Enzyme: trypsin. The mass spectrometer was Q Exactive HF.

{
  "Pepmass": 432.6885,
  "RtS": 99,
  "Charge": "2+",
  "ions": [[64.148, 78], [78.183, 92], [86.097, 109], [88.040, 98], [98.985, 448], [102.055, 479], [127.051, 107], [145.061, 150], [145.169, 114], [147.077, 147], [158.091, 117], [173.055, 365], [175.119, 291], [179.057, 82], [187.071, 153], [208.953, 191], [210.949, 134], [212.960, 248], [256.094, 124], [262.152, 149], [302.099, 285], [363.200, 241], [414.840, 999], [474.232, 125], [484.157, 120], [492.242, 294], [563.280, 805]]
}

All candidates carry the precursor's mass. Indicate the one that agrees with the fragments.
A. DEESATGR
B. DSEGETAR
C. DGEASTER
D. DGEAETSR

D, sequence DGEAETSR.

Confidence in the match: near certain, 99%
Peak assignments:
88.04 → a1
102.06 → immonium E
145.06 → a2
158.09 → y1-NH3
173.06 → b2
175.12 → y1
187.07 → int. GE
262.15 → y2
302.10 → b3
363.20 → y3
474.23 → y4-H2O
492.24 → y4
563.28 → y5